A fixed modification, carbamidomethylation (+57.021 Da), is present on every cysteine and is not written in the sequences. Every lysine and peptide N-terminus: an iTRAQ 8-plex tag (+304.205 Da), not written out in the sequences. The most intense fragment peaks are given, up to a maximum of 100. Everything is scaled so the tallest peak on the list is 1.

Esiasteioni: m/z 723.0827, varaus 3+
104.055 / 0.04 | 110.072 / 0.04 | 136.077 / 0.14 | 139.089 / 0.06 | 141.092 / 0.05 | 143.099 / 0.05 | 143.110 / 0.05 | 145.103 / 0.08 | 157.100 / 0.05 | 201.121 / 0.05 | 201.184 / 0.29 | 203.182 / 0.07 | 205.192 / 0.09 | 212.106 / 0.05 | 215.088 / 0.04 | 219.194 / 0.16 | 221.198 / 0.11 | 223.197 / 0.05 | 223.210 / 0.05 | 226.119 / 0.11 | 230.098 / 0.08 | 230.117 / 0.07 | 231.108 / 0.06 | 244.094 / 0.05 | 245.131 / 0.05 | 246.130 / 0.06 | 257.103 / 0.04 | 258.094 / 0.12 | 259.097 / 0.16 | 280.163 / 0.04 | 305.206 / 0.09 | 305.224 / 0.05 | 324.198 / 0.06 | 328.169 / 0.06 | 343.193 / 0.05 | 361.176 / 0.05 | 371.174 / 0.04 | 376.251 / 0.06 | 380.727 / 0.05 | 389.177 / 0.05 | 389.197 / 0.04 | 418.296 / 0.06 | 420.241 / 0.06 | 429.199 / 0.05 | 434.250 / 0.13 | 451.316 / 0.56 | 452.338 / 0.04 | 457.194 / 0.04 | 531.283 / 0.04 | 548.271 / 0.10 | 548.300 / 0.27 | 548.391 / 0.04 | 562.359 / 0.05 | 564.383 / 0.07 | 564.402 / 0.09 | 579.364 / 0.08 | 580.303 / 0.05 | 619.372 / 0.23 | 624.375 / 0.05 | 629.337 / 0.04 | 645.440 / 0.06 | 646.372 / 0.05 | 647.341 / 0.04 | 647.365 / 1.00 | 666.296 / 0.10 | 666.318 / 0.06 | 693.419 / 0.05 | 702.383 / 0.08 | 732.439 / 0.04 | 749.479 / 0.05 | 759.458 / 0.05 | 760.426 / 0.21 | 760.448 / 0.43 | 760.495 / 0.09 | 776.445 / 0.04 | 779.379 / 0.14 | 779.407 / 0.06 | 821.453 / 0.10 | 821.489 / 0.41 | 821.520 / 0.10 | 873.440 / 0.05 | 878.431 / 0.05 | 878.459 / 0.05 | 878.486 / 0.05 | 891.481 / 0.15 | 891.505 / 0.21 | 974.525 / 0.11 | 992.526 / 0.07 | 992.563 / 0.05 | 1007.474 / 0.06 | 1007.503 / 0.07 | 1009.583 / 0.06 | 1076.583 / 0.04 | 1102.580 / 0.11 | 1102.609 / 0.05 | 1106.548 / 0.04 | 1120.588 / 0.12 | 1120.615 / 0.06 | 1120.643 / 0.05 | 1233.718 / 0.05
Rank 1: ENVIMTQILPCIK
Est. probability: 0.99
Formula: C82[13C]14H167N23[15N]2O26S2; Calculated monoisotopic mass: 2166.2366 Da; Precursor mass error: -4.8 ppm; Matched intensity: 39%; Species: Felis catus; Measured neutral mass: 2166.226 Da; Stretches of unproven order: P10-C11
What each peak is: 451.316 -> y1, 564.402 -> y2, 821.489 -> y4, 434.250 -> b1, 548.300 -> b2, 647.365 -> b3, 760.448 -> b4, 891.481 -> b5, 992.526 -> b6, 1120.588 -> b7, 974.525 -> b6-H2O, 1102.580 -> b7-H2O, 619.372 -> a3, 371.174 -> int. LPC, 104.055 -> immonium M

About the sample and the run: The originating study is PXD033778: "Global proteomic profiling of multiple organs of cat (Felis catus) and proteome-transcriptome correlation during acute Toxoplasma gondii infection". The sample was taken from Felis catus. Sample conditions: time: 7 days post-infection. Protein digestion was performed with trypsin. The instrument was TripleTOF 5600.